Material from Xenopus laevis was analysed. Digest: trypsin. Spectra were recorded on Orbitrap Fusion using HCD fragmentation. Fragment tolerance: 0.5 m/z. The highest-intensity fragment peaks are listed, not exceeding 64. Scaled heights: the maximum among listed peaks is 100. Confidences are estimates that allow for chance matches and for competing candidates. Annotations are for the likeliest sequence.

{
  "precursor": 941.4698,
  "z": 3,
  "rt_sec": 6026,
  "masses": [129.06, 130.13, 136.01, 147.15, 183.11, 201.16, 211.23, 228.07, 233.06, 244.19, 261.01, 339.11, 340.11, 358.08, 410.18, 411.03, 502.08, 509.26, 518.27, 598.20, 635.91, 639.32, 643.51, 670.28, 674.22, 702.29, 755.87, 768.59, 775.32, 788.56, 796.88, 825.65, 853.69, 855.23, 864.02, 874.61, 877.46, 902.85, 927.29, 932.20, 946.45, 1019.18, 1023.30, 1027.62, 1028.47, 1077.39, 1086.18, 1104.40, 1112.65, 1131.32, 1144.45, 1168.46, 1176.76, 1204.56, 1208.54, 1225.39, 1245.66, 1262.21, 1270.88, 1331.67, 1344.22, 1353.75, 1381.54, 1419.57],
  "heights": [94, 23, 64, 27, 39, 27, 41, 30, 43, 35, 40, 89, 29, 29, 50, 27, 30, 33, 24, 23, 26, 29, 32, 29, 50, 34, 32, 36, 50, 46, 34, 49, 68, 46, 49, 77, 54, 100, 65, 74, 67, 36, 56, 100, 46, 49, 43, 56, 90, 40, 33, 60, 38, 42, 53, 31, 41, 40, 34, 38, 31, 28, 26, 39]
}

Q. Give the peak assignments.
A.
y_1 +K: 147.15
y_6: 674.22
y_7 +T: 775.32
y_10 +EVK: 1131.32
y_12 +AE: 1331.67
y_17^2: 902.85
y_18^2 +S: 946.45
y_19^2 +Y: 1027.62
y_20^2 +V: 1077.39
y_21^2 +A: 1112.65
y_22^2 +Q: 1176.76
b_2 +ME: 261.01
b_3 +P: 358.08
b_6 +LQA: 670.28
b_8 +VY: 932.20
y_1-H2O: 129.06
y_2-NH3: 201.16
a_2: 233.06
imm Y: 136.01

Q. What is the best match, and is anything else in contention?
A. MEPLQAVYSVANTSAEEVKTPMDLAK [0.99]

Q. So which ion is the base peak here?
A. m/z 902.85, ion y_17^2, the last 17 residues (VANTSAEEVKTPMDLAK), charge 2+.

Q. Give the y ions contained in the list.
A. y1, y6, y7, y10, y12, y17, y18, y19, y20, y21 and y22.

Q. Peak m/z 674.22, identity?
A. The ion y_6 accounts for m/z 674.22: the last 6 residues (PMDLAK), charge 1+.